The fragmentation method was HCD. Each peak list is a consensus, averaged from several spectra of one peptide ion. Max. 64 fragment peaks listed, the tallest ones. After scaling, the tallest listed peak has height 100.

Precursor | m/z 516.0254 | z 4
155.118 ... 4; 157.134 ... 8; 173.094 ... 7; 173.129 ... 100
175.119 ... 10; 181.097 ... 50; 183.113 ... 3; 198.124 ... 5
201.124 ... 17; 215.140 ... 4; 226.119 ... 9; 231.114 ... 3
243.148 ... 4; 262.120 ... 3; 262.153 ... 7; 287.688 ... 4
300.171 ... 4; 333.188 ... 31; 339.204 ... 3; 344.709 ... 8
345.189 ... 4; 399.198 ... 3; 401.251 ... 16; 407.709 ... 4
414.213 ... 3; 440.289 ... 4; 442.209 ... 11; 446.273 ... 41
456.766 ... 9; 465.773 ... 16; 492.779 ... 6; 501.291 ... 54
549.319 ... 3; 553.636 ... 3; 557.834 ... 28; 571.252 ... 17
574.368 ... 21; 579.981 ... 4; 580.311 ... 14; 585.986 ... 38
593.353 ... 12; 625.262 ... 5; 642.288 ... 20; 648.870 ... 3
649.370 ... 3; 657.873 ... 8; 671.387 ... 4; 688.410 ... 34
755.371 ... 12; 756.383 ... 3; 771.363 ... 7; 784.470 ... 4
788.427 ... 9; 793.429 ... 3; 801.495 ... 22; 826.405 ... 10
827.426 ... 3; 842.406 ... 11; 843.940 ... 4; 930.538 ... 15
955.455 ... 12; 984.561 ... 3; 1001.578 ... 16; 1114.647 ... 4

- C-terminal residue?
  That is arginine (R).

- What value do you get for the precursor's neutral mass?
  The neutral mass is 2060.072 Da, from (m/z − 1.00728) × 4.

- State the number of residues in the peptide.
  Length: 18 residues.

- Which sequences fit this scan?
  TVPM[+57.0215]FNEALAELNKIASR
Confidence in the match: 95%
Could also be: none close

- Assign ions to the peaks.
  a2 173.13, y9^2+ 501.29, y4 446.27, y6 688.41, y3 333.19, y10^2+ 557.83, y7 801.50, y5 574.37, b2 201.12, y7^2+ 401.25, y8^2+ 465.77, y9 1001.58, y8 930.54, y11^2+ 593.35, y1 175.12, y8-H2O^2+ 456.77, y14^2+ 788.43, y12^2+ 657.87, y6^2+ 344.71, y2 262.15, y9-NH3^2+ 492.78, y6-NH3 671.39, y5^2+ 287.69, y7-NH3 784.47, int NK 243.15, y10-NH3^2+ 549.32, b2-H2O 183.11, y12-H2O^2+ 13C 649.37, y12-H2O^2+ 648.87, int FN 262.12

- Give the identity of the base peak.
  Ion: a2. m/z: 173.129. Corresponds to the first 2 residues (TV), charge 1+, minus CO.

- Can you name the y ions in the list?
  y1, y2, y3, y4, y5, y6, y7, y8, y9, y10, y11, y12 and y14.